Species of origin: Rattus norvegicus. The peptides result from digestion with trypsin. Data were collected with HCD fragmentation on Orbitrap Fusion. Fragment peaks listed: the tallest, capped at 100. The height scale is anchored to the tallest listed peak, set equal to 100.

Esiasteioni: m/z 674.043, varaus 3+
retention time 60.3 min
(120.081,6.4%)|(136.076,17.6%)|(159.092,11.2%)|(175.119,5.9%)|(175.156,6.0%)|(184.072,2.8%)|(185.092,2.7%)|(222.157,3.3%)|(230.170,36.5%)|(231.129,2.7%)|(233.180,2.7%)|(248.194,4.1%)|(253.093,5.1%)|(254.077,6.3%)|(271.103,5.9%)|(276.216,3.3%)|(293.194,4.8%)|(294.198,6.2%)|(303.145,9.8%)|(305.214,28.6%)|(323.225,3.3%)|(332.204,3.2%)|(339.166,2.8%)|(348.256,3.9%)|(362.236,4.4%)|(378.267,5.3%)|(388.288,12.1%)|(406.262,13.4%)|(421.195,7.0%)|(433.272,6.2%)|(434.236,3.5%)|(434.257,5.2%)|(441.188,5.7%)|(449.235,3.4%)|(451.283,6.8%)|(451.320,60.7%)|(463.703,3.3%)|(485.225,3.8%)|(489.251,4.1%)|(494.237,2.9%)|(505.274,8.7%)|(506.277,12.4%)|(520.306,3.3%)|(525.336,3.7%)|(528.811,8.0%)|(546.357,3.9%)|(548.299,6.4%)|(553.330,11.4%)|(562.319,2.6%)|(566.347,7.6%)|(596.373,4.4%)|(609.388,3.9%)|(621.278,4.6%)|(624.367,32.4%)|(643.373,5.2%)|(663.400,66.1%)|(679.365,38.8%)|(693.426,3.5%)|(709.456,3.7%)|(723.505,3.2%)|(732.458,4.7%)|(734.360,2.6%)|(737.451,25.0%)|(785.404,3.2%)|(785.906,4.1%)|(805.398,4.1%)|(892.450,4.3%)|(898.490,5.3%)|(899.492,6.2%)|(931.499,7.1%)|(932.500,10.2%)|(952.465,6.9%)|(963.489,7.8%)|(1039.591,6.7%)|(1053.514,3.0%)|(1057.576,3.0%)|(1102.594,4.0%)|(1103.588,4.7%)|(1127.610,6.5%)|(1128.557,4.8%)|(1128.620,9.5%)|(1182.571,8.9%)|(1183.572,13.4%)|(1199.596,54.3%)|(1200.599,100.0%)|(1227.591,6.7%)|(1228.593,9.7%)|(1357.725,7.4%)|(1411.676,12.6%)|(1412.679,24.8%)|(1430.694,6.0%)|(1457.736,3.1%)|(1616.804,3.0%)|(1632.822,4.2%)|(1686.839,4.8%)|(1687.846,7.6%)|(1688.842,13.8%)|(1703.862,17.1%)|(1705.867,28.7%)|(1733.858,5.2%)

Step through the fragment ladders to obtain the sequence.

A precursor at m/z 674.043 with charge 3+ means a neutral mass of 2019.107 Da.

y ladder (C-terminus first), start = water + proton (19.018):
y1 451.320: +432.302 = K(+304.21)
y2 566.347: +115.027 = D
y3 663.400: +97.053 = P
Remaining mass between the last y ion and MH+: 1356.71 = a gap of unknown composition

Reading from the N-terminal end, the b series starts at a proton (1.007):
b1 406.262: +405.255 = T with the terminal +304.21
b2 553.330: +147.068 = F
b3 624.367: +71.037 = A
b4 737.451: +113.084 = L/I
b 1357.725: +620.274 = a gap of unknown composition
The last b ion falls 644.38 short of MH+ minus water, which corresponds to a gap of unknown composition

Partial sequence: [+304.2071]-TFAL[620.274]PDK[+304.2071]. Read L as L or I.

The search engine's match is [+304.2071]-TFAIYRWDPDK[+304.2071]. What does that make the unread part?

YRWD weighs 620.271, for the gap of 620.274.
The whole peptide comes to 2019.107 Da, against 2019.107 measured.

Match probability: 0.99
Peak assignments: imm(F) at 120.081, imm(Y) at 136.076, imm(W) at 159.092, cleaved tag at 305.214, y(3)++ at 332.204, a(1)+ at 378.267, b(1)+ at 406.262, y(1)+ at 451.320, a(2)+ at 525.336, b(6)++ at 528.811, b(2)+ at 553.330, y(2)+ at 566.347, a(3)+ at 596.373, int. YRWD at 621.278, b(3)+ at 624.367, y(3)+ at 663.400, b(8)++ at 679.365, a(4)+ at 709.456, b(4)+ at 737.451, b(10)++ at 785.404, b(10)++ isotope at 785.906, b(6)-NH3+ at 1039.591, y(6)-H2O+ at 1102.594, y(6)-NH3+ at 1103.588, b(8)+ at 1357.725